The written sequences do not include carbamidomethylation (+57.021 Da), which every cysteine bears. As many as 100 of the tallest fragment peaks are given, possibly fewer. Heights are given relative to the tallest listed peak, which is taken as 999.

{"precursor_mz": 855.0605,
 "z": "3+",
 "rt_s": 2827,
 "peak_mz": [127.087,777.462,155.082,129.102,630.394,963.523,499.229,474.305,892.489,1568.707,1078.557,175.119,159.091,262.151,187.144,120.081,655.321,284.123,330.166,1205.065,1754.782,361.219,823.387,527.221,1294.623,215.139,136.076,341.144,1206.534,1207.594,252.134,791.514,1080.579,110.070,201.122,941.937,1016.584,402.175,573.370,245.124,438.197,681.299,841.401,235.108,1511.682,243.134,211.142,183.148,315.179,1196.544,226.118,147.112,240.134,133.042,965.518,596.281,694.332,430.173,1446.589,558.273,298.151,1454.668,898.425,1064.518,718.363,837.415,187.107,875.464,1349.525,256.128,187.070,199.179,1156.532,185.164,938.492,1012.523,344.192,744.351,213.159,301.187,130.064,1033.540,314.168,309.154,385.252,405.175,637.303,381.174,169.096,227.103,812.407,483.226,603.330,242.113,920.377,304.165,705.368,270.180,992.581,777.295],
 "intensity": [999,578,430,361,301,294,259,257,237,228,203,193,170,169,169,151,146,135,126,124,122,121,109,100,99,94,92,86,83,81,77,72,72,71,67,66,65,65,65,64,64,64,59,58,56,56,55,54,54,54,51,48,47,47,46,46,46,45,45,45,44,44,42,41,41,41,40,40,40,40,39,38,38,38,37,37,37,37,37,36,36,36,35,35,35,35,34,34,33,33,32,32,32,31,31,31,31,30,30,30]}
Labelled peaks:
127.087 a2
777.462 y7
155.082 b2
630.394 y6
963.523 y9
474.305 y4
892.489 y8
1568.707 y15
1078.557 y10
175.119 y1
159.091 imm(W)
262.151 y2
120.081 imm(F)
655.321 int(PGEGWK)
284.123 int(PGE)
1205.065 y22++
1754.782 y16
361.219 y3
527.221 int(PGEGW)
1294.623 y12
341.144 int(PGEG)
1207.594 y11
252.134 b3
941.937 y17++
573.370 y5
245.124 y2-NH3
438.197 b5
681.299 b7
1511.682 y14
1196.544 y22-NH3++
133.042 imm(C(cam))
430.173 int(GEGW)
1454.668 y13
187.107 int(VS)
875.464 y8-NH3
187.070 int(GE)
1156.532 y21++
185.164 int(VL-CO)
344.192 y3-NH3
213.159 int(VL)
309.154 b4
381.174 int(PPGE)
169.096 int(VS-H2O)
304.165 int(FGV)
270.180 int(GVL)
Best candidate: GPPGEGWKWGGCSEDADFGVLVSR
Estimated confidence: firm, 99%
Could also be: none
Precursor error: -0.0 ppm | Bond coverage: 21 of 23

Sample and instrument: Sample conditions: run type: standard. Fragmentation mode: HCD. These are synthetic peptides, not a digest.